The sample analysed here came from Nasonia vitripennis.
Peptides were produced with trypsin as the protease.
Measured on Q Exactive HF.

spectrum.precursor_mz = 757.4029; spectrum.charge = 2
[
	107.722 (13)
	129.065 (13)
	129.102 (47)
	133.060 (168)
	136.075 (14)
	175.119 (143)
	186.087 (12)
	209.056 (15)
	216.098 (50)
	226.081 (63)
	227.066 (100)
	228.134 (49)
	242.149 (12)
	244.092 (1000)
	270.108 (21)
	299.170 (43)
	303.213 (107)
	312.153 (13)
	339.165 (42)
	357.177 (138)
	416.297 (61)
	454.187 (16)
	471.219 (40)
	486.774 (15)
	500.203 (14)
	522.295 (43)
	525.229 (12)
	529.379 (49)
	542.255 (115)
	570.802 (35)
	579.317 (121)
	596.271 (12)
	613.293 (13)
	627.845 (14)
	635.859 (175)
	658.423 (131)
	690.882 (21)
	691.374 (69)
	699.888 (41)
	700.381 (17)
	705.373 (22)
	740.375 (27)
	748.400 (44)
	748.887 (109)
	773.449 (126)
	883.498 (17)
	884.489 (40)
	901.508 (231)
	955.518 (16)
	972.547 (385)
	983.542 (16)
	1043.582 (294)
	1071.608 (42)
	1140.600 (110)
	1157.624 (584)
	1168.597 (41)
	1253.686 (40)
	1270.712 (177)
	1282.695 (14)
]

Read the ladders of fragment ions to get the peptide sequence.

The precursor at m/z 757.4029 with charge 2+ has a neutral mass of 1512.791 Da.

Series: y; read from: C-terminus; start: water plus a proton (19.018):
y1 175.119: +156.101 = R
y2 303.213: +128.094 = K
y3 416.297: +113.084 = L/I
y4 529.379: +113.082 = L/I
y5 658.423: +129.044 = E
y6 773.449: +115.026 = D
y7 901.508: +128.059 = Q
y8 972.547: +71.039 = A
y9 1043.582: +71.035 = A
y10 1157.624: +114.042 = N
y11 1270.712: +113.088 = L/I
Last y ion to whole peptide (MH+): 243.09 = a gap consistent with D + Q, or E + N, or G + W

b ions, from the N-terminus, starting at a proton (1.007):
b2 244.092: +243.085 = a gap consistent with D + Q, or E + N, or G + W
b3 357.177: +113.085 = L/I
b4 471.219: +114.042 = N
b5 542.255: +71.036 = A
b6 613.293: +71.038 = A

Sequence with mass gaps: [243.085]LNAAQDELLKR. Each L may be isoleucine.

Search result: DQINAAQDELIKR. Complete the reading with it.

Gap 243.085 -> DQ (243.086)
Whole peptide: calculated 1512.790 Da, measured 1512.791.

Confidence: very high
Ions assigned: b2 244.092, y10 1157.624, y8 972.547, y9 1043.582, y7 901.508, y11 1270.712, y11 2+ 635.859, y1 175.119, b3 357.177, y5 658.423, y6 773.449, y10 2+ 579.317, b5 542.255, y10-NH3 1140.600, p-NH3 2+ 748.887, y2 303.213, b2-NH3 227.066, y12-NH3 2+ 691.374, b2-H2O 226.081, y3 416.297, a2 216.098, y4 529.379, IN internal 228.134, p-H2O 2+ 748.400, INA internal 299.170, y9 2+ 522.295, b3-H2O 339.165, y12 2+ 699.888, b4 471.219, y7-NH3 884.489, y11-NH3 1253.686, y10-NH3 2+ 570.802, y12-H2O 2+ 690.882, y7-H2O 883.498, b4-NH3 454.187, y8-NH3 955.518, y8 2+ 486.774, b6 613.293, b5-NH3 525.229, b6-NH3 596.271, NA internal 186.087, QI internal 242.149